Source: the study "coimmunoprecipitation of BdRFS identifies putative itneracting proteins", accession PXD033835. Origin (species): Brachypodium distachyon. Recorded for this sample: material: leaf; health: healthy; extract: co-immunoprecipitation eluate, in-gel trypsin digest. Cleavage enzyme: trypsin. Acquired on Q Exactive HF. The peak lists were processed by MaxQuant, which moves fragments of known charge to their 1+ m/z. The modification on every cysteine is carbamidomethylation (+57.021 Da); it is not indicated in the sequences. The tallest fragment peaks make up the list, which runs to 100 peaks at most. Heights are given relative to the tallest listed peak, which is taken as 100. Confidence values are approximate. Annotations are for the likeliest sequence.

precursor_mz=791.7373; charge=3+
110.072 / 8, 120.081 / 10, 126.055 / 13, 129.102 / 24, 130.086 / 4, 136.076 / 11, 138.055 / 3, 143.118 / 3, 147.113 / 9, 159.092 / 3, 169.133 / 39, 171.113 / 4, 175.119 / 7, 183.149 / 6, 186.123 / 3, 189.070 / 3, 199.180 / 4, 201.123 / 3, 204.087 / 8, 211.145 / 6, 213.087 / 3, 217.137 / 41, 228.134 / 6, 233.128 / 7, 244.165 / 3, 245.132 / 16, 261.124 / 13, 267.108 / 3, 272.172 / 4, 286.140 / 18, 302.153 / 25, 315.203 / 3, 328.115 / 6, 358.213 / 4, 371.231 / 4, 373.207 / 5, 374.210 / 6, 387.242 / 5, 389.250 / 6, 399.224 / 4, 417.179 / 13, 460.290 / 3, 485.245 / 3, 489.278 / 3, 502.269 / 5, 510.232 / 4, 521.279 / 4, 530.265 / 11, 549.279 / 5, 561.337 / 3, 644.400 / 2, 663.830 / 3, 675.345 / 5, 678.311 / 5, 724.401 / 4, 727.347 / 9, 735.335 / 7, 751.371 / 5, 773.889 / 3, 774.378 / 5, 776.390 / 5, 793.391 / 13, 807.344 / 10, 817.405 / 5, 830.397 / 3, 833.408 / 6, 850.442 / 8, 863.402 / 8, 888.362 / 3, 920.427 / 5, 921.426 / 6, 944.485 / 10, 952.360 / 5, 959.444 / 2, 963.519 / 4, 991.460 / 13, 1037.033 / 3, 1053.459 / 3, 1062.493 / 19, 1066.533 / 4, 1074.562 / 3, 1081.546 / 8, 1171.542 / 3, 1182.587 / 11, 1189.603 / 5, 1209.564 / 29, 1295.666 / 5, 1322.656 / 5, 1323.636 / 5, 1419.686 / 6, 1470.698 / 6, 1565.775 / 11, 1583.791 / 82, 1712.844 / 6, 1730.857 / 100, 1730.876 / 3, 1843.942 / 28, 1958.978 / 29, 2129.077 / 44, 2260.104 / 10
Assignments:
  147.113 y1+ +K
  389.250 y4+ +GGK
  460.290 y5+ +A
  561.337 y6+ +T
  724.401 y7+ +Y
  944.485 y9+ +GY
  1081.546 y10+ +H
  1182.587 y11+ +T
  1295.666 y12+ +L
  773.889 y15++ +GGH
  817.405 y16++ +S
  1730.857 y17+ +P
  1843.942 y18+ +L
  1958.978 y19+ +D
  2129.077 y21+ +GL
  2260.104 y22+ +M
  245.132 b2+ +IM
  302.153 b3+ +G
  530.265 b5+ +LD
  129.102 y1-H2O+
  130.086 y1-NH3+
  315.203 y3-NH3+
  1712.844 y17-H2O+
  217.137 a2+
  502.269 a5+
  143.118 internal-GL-CO
  171.113 internal-GL
  183.149 internal-LP-CO
  186.123 internal-GK
  189.070 internal-MG
  211.145 internal-LP
  286.140 internal-GLD
  399.224 internal-GLDL
  417.179 internal-MGLD
  549.279 internal-PSGGHL
  110.072 imm. H
  136.076 imm. Y
Candidates:
1. IMGLDLPSGGHLTHGYYTAGGKK	99%
PTMs: none; Elemental formula: C106H165N29O31S; Monoisotopic mass: 2372.1947 Da; Share of listed intensity explained: 50%; Bonds covered: 17 of 22; Neutral mass: 2372.190 Da